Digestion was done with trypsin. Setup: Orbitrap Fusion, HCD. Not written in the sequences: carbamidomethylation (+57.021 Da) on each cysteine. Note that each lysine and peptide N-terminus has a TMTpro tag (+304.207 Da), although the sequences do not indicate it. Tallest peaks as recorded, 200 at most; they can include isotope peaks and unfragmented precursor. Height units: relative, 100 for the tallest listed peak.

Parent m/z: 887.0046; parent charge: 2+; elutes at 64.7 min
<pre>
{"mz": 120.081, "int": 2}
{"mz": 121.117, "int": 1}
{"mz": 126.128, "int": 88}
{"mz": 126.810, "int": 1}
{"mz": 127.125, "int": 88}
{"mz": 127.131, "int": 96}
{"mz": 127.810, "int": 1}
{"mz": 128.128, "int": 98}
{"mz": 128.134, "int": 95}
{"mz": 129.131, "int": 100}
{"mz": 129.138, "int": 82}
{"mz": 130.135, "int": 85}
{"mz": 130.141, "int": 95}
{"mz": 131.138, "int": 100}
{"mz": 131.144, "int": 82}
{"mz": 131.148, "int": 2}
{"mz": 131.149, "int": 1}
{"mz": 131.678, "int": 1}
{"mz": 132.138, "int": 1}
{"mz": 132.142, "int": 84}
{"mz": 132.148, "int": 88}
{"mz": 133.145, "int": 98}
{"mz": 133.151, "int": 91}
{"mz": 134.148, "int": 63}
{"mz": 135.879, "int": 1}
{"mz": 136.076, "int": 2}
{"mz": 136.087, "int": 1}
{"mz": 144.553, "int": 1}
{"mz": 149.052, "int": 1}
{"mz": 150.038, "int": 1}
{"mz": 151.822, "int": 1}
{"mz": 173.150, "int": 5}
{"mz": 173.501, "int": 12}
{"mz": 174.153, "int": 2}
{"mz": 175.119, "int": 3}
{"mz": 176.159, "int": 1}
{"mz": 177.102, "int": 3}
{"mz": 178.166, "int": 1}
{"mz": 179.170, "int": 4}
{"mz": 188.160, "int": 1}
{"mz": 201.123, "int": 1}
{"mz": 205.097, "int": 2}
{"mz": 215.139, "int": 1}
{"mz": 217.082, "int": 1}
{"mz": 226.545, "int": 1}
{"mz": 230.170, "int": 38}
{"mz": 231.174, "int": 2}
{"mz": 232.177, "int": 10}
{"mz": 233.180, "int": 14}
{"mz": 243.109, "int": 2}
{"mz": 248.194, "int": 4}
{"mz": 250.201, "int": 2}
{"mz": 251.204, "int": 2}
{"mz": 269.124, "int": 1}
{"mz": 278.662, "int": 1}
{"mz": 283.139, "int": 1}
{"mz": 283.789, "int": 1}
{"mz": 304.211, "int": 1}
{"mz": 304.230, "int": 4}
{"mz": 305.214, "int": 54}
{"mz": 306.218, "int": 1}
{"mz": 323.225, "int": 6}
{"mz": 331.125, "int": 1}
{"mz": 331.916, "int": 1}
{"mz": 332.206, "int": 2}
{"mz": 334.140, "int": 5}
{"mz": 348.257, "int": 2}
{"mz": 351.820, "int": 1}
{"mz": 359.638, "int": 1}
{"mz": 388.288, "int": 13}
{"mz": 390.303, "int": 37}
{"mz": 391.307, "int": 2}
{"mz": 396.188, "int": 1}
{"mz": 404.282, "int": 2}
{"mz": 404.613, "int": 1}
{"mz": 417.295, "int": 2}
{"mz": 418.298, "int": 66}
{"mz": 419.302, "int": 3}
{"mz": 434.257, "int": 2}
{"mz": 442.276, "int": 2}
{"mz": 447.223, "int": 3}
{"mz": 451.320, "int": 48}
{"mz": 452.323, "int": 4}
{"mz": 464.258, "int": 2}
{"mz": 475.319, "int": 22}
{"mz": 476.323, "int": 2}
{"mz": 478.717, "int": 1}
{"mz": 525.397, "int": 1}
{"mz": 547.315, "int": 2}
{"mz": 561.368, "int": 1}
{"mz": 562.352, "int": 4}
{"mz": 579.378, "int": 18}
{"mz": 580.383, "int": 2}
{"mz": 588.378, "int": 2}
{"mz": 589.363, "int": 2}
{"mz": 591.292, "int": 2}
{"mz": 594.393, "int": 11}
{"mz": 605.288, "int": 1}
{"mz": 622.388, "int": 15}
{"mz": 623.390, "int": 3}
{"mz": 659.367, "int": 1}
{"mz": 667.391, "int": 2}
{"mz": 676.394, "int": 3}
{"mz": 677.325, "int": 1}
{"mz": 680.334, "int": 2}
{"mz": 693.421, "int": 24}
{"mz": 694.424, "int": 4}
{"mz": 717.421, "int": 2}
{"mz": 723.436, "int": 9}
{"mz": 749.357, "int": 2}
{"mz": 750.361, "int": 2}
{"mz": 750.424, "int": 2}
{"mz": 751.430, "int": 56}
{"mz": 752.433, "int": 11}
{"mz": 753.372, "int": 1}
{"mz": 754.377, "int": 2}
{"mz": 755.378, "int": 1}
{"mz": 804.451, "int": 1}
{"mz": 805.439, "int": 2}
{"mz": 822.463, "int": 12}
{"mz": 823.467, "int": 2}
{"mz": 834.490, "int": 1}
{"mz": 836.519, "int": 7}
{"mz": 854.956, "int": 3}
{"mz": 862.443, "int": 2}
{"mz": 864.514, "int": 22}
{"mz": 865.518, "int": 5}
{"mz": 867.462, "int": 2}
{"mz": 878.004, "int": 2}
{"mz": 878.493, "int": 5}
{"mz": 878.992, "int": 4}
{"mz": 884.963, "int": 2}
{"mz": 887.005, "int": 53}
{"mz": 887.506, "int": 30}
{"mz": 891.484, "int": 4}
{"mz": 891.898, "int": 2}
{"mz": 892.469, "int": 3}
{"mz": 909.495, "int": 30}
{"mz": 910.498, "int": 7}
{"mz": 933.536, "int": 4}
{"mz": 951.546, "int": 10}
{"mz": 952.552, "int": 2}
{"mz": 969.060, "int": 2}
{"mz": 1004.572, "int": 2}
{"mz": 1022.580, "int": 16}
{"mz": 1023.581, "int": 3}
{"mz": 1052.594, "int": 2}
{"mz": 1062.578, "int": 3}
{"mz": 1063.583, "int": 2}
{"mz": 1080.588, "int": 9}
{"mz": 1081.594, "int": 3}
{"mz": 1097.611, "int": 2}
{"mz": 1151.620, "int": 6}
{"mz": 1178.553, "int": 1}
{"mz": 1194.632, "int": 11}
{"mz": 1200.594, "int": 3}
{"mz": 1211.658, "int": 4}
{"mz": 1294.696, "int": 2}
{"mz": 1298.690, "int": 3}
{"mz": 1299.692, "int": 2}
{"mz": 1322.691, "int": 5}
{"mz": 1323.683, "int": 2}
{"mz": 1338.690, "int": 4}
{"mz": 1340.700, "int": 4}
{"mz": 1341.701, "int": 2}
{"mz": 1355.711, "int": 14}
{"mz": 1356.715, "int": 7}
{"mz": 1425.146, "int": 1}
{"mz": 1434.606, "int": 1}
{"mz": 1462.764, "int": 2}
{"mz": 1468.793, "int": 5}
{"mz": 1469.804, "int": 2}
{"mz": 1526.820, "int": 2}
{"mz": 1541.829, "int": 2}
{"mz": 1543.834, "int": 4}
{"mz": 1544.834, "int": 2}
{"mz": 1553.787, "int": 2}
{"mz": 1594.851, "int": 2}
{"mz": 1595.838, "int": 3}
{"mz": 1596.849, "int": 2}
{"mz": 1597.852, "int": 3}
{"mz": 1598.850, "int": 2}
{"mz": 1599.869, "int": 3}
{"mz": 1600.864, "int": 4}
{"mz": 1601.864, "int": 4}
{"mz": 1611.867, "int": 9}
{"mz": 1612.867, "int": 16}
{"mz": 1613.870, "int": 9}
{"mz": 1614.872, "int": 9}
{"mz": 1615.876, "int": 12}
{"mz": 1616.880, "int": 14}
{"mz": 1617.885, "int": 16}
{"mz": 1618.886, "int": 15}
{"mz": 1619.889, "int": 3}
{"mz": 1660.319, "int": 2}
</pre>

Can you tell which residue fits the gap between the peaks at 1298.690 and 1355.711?
gap=57.021; residue=glycine (G); residue mass=57.021

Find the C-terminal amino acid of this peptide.
Lysine (K).

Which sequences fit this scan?
1) IGFEISENQK	confident

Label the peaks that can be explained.
451.32: y1
579.38: y2
693.42: y3
822.46: y4
909.50: y5
1022.58: y6
1151.62: y7
1298.69: y8
1355.71: y9
418.30: b1
475.32: b2
622.39: b3
751.43: b4
864.51: b5
951.55: b6
1080.59: b7
1194.63: b8
1322.69: b9
561.37: y2-H2O
562.35: y2-NH3
676.39: y3-NH3
804.45: y4-H2O
805.44: y4-NH3
891.48: y5-H2O
892.47: y5-NH3
1004.57: y6-H2O
1338.69: y9-NH3
933.54: b6-H2O
1062.58: b7-H2O
390.30: a1
594.39: a3
723.44: a4
836.52: a5
1052.59: a7
1294.70: a9
878.00: prec-H2O++
878.49: prec-NH3++
887.01: prec++
177.10: internal-GF-CO
201.12: internal-IS
205.10: internal-GF
217.08: internal-SE
243.11: internal-NQ
331.13: internal-SEN
334.14: internal-GFE
447.22: internal-GFEI
120.08: immonium F
305.21: whole tag
126.13: reporter ion
127.13: reporter ion
127.13: reporter ion
128.13: reporter ion
128.13: reporter ion
129.13: reporter ion
129.14: reporter ion
130.14: reporter ion
130.14: reporter ion
131.14: reporter ion
131.14: reporter ion
131.15: reporter ion
131.15: reporter ion
132.14: reporter ion
132.14: reporter ion
132.15: reporter ion
133.15: reporter ion
133.15: reporter ion
134.15: reporter ion
306.22: whole tag isotope
391.31: a1 isotope
419.30: b1 isotope
452.32: y1 isotope
476.32: b2 isotope
580.38: y2 isotope
623.39: b3 isotope
694.42: y3 isotope
752.43: b4 isotope
823.47: y4 isotope
865.52: b5 isotope
878.99: prec-NH3++ isotope
887.51: prec++ isotope
910.50: y5 isotope
952.55: b6 isotope
1023.58: y6 isotope
1063.58: b7-H2O isotope
1081.59: b7 isotope
1299.69: y8 isotope
1323.68: b9 isotope
1356.72: y9 isotope

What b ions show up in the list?
b1, b2, b3, b4, b5, b6, b7, b8 and b9.

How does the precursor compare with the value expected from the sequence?
Theory gives m/z 887.0055; the error is then -1.1 ppm.

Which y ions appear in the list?
y1, y2, y3, y4, y5, y6, y7, y8 and y9.

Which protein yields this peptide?
Rho guanine nucleotide exchange factor 9 (Arhgef9, Q9QX73), residues 440 to 449.